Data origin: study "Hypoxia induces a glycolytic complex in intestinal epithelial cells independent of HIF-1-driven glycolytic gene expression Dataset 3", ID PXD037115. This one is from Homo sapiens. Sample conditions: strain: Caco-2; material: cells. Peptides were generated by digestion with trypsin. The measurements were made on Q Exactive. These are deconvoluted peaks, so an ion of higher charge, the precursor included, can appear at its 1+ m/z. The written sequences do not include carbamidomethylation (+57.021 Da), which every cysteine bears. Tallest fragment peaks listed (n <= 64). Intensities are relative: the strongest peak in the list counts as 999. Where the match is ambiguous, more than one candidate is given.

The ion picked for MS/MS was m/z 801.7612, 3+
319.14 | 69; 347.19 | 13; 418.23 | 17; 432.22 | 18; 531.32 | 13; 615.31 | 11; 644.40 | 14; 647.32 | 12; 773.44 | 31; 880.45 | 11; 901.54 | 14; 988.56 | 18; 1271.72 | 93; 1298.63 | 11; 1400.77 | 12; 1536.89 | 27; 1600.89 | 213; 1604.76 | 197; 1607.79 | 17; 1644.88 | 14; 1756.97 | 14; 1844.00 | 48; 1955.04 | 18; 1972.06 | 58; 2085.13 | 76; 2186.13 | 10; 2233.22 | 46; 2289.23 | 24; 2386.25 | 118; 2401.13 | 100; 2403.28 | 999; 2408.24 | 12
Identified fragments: no ion series assigned
Shortlist: unassigned
Measured neutral mass: 2402.262 Da